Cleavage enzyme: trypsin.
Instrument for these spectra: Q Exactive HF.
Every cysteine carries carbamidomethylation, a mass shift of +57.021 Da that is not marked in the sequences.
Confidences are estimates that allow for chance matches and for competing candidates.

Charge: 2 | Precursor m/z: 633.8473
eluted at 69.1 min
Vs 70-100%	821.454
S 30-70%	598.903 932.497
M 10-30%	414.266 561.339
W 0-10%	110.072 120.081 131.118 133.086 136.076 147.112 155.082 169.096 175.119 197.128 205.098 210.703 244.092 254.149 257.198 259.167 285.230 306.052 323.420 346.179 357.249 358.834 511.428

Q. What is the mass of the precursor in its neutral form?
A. That works out to 1265.680 Da: (m/z − 1.00728) × 2.

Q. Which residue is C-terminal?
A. Residue: lysine (K).

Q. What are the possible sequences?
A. {"FGLQPYFGPLK": 0.99}

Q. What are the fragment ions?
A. immonium F = 120.081, immonium Y = 136.076, y1 = 147.112, GP internal = 155.082, b2 = 205.098, y3 = 357.249, y4 = 414.266, y5 = 561.339, y7 = 821.454

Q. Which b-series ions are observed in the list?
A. b2.